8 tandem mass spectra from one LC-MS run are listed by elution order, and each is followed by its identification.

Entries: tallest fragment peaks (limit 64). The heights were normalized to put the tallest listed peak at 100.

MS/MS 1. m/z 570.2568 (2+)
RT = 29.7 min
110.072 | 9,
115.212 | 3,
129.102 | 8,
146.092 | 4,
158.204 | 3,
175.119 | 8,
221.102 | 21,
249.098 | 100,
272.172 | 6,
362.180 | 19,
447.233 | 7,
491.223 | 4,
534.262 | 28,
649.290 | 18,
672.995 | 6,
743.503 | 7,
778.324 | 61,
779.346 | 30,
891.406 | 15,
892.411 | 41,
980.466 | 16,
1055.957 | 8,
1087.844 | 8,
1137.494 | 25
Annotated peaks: 175.119 is y1 +R, 447.233 is y5, 534.262 is y6 +S, 649.290 is y7 +D, 778.324 is y8 +E, 891.406 is y9 +I, 249.098 is b2 +[-17.0265]-QH, 362.180 is b3 +I, 491.223 is b4 +E, 221.102 is a2, 110.072 is immonium H
First choice: [-17.0265]-QHIEDSGAGSR
Estimated probability: 0.99
Modifications: cyclisation to pyroglutamate on the N-terminus
Calculated mass: 1138.5003 Da
From protein: Dynein-1, subspecies f (Dhc98D, Q9VAV5)
Neutral mass: 1138.499 Da

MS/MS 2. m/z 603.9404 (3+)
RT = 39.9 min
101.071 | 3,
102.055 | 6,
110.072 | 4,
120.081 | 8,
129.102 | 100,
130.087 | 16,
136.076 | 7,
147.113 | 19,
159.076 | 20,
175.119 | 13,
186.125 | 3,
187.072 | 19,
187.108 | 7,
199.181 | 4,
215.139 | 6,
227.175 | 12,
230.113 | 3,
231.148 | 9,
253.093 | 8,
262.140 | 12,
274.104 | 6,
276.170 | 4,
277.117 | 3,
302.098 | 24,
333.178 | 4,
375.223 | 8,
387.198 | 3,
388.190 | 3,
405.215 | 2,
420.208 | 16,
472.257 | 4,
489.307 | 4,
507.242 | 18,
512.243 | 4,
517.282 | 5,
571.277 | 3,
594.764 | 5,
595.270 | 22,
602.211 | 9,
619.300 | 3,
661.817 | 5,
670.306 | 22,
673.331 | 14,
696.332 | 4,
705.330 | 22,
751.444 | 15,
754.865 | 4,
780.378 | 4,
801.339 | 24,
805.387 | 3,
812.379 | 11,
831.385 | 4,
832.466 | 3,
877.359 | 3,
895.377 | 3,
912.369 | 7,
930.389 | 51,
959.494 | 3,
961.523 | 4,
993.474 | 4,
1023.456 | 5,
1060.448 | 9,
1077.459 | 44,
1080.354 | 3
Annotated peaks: 147.113 is y1 +K, 619.300 is y6, 895.377 is y8 +EM[+15.9949], 512.243 is y9++ +K, 661.817 is y12++ +GEL, 705.330 is y13++ +S, 754.865 is y14++ +V, 812.379 is y15++ +D, 187.072 is b2 +DA, 302.098 is b3 +D, 129.102 is y1-H2O, 130.087 is y1-NH3, 831.385 is y8-CH4SO, 673.331 is y13-CH4SO++, 696.332 is y13-H2O++, 780.378 is y15-CH4SO++, 159.076 is a2, 274.104 is a3, 101.071 is immonium Q, 102.055 is immonium E
First choice: DADVSGELKEM[+15.9949]SAEGQK
Estimated probability: 0.90
Modifications: oxidation on M11
Calculated mass: 1808.8098 Da
Neutral mass: 1808.799 Da
Probable co-eluting peptide: KFEMYSSGEK [z=2] - 276.170 is b2, 333.178 is y3, 405.215 is b3, 420.208 is y4, 507.242 is y5, 670.306 is y6, 801.339 is y7, 930.389 is y8, 1077.459 is y9

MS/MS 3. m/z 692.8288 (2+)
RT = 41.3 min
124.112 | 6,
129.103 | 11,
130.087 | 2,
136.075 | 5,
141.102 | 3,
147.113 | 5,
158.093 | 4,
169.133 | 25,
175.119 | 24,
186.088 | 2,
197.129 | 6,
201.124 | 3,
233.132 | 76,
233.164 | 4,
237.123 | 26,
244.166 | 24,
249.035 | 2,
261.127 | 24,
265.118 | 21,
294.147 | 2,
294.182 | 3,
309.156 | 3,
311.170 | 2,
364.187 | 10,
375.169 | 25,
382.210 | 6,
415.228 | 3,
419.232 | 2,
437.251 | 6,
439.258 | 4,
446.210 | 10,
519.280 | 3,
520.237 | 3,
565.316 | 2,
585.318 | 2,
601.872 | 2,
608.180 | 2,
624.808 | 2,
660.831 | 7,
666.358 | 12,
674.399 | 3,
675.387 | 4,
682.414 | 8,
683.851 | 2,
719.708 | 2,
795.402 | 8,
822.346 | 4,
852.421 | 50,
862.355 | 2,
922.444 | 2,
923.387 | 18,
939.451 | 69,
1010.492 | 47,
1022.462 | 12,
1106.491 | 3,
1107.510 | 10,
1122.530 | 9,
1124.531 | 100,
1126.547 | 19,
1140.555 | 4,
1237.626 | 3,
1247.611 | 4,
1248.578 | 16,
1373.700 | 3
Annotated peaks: 175.119 is y1 +R, 437.251 is y3 +YV, 565.316 is y4 +Q, 666.358 is y5 +T, 795.402 is y6 +E, 852.421 is y7 +G, 939.451 is y8 +S, 1010.492 is y9 +A, 1124.531 is y10 +N, 1237.626 is y11 +I, 261.127 is b2 +M[+15.9949]I, 375.169 is b3 +N, 446.210 is b4 +A, 158.093 is y1-NH3, 1107.510 is y10-NH3, 197.129 is b2-CH4SO, 311.170 is b3-CH4SO, 382.210 is b4-CH4SO, 233.132 is a2, 660.831 is p-CH4SO++, 186.088 is NA internal, 136.075 is immonium Y
First choice: M[+15.9949]INASGETQYVR
Estimated probability: 0.99
Modifications: oxidation on M1
Calculated mass: 1383.6453 Da
Neutral mass: 1383.643 Da

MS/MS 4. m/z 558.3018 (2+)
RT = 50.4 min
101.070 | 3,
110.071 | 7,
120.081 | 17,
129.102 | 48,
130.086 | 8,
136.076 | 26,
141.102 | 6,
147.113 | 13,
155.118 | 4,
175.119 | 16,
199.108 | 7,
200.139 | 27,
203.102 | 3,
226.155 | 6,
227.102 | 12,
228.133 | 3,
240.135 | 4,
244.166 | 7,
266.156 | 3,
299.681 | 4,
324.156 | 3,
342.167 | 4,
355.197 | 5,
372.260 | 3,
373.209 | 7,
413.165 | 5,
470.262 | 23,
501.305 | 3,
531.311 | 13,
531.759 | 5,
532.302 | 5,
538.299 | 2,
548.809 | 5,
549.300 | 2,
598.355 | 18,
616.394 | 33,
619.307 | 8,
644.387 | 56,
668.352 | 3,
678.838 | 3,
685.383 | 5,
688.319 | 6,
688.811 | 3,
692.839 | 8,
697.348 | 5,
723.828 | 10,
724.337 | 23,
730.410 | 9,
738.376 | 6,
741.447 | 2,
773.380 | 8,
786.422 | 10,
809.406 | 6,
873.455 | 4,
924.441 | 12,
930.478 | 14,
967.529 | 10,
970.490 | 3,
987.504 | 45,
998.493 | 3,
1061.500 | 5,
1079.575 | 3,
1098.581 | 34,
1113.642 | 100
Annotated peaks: 175.119 is y1 +R, 786.422 is y7, 873.455 is y8 +S, 930.478 is y9 +G, 987.504 is y10 +G, 970.490 is y10-NH3, 549.300 is p-H2O++
First choice: KGGSGPAC[+57.0215]LLR
Estimated probability: 0.90
Modifications: carbamidomethylation on C8
Calculated mass: 1114.5917 Da
From protein: MIP05510p (CG12973, Q9VP43)
Neutral mass: 1114.589 Da
Probable co-eluting peptide: KPEDNLKPEGEFYSPEKPK [z=4] - 147.113 is y1, 226.155 is b2, 244.166 is y2, 355.197 is b3, 372.260 is y3, 598.355 is y5, 685.383 is y6, 697.348 is b6

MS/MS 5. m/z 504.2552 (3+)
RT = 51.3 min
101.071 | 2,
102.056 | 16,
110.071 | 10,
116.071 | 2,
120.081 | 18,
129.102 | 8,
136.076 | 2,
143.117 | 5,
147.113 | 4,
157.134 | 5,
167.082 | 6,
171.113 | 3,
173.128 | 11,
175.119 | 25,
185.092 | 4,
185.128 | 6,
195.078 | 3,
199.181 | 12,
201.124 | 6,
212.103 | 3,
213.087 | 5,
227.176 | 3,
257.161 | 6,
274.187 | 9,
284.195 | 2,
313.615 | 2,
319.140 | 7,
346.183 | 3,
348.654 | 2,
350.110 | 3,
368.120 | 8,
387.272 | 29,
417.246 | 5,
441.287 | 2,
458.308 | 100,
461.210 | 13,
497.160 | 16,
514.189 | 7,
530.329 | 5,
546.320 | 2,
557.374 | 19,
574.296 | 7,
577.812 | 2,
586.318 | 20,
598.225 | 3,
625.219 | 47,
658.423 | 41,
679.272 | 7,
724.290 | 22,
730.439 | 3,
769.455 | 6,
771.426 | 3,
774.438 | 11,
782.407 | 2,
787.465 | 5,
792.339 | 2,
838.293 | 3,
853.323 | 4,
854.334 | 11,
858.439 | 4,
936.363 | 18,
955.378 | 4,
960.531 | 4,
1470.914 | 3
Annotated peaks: 175.119 is y1 +R, 274.187 is y2 +V, 387.272 is y3 +L, 458.308 is y4 +A, 557.374 is y5 +V, 658.423 is y6 +T, 787.465 is y7 +E, 368.120 is b3 +DDH, 497.160 is b4 +E, 625.219 is b5 +Q, 724.290 is b6 +V, 853.323 is b7 +E, 257.161 is y2-NH3, 441.287 is y4-NH3, 769.455 is y7-H2O, 350.110 is b3-H2O, 936.363 is b8-H2O, 143.117 is VA-CO internal, 157.134 is AL-CO internal, 171.113 is VA internal, 173.128 is TV-CO internal, 185.128 is AL internal, 201.124 is TV internal, 284.195 is VAL internal, 101.071 is immonium Q, 102.056 is immonium E, 110.071 is immonium H
First choice: DDHEQVETVALVR
Estimated probability: 0.99
Modifications: none
Calculated mass: 1509.7423 Da
Neutral mass: 1509.744 Da

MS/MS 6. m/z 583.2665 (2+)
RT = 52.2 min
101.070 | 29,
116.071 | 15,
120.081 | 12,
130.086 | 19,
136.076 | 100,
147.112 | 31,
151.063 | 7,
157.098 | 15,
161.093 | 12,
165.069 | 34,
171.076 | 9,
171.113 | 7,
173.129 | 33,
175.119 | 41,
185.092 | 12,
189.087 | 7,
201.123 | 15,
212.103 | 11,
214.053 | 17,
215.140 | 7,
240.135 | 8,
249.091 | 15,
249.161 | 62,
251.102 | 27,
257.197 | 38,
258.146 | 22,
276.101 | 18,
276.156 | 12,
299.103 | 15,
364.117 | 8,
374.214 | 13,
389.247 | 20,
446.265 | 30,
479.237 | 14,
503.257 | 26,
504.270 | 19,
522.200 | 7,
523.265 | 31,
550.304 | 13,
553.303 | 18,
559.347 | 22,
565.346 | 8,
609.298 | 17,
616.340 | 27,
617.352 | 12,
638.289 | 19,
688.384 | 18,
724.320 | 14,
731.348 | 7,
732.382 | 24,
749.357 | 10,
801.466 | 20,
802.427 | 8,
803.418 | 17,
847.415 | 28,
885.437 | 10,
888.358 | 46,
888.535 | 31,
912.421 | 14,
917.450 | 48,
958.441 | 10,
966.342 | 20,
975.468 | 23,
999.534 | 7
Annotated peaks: 175.119 is y1 +R, 374.214 is y3 +AQ, 503.257 is y4 +E, 616.340 is y5 +I, 802.427 is y6 +W, 917.450 is y7 +D, 249.091 is b2 +TM[+15.9949], 364.117 is b3 +D, 185.092 is b2-CH4SO, 101.070 is immonium Q
First choice: TM[+15.9949]DWIEAQR
Estimated probability: 0.90
Modifications: oxidation on M2
Calculated mass: 1164.5234 Da
From protein: Cytosol aminopeptidase (S-Lap7, Q500X4)
Neutral mass: 1164.518 Da

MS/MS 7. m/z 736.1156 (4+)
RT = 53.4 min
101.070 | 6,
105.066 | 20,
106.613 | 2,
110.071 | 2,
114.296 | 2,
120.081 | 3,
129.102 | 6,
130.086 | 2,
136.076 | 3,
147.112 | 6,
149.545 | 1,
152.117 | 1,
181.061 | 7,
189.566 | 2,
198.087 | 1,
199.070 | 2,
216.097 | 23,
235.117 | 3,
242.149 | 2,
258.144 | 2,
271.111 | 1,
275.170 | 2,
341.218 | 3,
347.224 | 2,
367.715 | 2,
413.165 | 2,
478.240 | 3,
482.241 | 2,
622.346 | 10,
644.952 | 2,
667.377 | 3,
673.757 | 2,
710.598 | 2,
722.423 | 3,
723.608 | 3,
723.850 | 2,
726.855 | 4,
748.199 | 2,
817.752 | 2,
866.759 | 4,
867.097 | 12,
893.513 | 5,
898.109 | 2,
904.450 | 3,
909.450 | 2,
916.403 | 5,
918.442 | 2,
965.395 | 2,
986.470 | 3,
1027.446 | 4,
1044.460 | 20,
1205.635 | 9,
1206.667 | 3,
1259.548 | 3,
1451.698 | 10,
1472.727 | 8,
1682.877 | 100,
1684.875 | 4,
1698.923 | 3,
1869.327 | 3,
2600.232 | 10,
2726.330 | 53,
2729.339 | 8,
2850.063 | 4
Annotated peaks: 147.112 is y1 +K, 275.170 is y2 +Q, 622.346 is y5 +SFL, 893.513 is y8 +TAV, 1205.635 is y11 +PSQ, 667.377 is y12++ +K, 1682.877 is y15 +PHD, 866.759 is y23+++, 2726.330 is y24 +Q, 909.450 is y24+++, 216.097 is b2 +SQ, 1259.548 is b11, 129.102 is y1-H2O, 130.086 is y1-NH3, 258.144 is y2-NH3, 198.087 is b2-H2O, 199.070 is b2-NH3, 1027.446 is b9-H2O, 235.117 is PH internal, 242.149 is LQ internal, 478.240 is PHDK internal, 101.070 is immonium Q, 110.071 is immonium H, 120.081 is immonium F
First choice: SQQSQQSDRVDPHDKPSQTAVSFLQK
Estimated probability: 0.90
Modifications: none
Calculated mass: 2940.4326 Da
Neutral mass: 2940.433 Da

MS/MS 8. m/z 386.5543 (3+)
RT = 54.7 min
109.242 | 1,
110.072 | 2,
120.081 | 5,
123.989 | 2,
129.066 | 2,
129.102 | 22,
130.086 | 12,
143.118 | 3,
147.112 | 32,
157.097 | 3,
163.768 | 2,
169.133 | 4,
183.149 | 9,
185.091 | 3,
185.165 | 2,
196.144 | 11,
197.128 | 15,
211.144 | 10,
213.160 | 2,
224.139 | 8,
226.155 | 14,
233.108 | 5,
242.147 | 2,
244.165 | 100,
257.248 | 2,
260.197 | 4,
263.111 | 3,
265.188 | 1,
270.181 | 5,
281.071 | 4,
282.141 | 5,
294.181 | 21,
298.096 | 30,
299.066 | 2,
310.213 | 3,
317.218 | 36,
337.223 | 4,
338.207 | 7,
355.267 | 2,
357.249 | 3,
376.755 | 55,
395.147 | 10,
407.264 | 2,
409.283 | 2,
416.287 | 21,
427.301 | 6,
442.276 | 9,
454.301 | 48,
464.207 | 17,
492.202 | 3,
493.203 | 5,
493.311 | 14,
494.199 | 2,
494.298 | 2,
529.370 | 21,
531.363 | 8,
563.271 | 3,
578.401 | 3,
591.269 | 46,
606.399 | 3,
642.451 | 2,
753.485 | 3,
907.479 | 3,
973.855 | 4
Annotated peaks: 147.112 is y1 +K, 244.165 is y2 +P, 357.249 is y3 +L, 454.301 is y4 +P, 298.096 is b2 +C[+57.0215]H, 395.147 is b3 +P, 492.202 is b4 +P, 591.269 is b5 +V, 129.102 is y1-H2O, 130.086 is y1-NH3, 226.155 is y2-H2O, 464.207 is a4, 563.271 is a5, 169.133 is PV-CO internal, 183.149 is LP-CO internal, 185.165 is VL-CO internal, 197.128 is PV internal, 211.144 is LP internal, 213.160 is VL internal, 294.181 is PPV internal, 310.213 is PVL internal, 407.264 is PPVL internal, 110.072 is immonium H
First choice: C[+57.0215]HPPVLPLPK
Estimated probability: 0.99
Modifications: carbamidomethylation on C1
Calculated mass: 1156.6427 Da
From protein: AT13777p (Dmel\CG12861, Q8T465)
Neutral mass: 1156.641 Da
Probable co-eluting peptide: QLLVGLK [z=2] - 242.147 is b2, 260.197 is y2, 317.218 is y3, 416.287 is y4, 529.370 is y5, 642.451 is y6

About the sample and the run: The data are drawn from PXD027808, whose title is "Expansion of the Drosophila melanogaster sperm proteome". The sample comes from Drosophila melanogaster. Sample details: strain: w1118; material: sperm from seminal vesicles; time: 7 days old; medium: cornmeal medium. Proteins were digested with trypsin. Spectrometer: Q Exactive.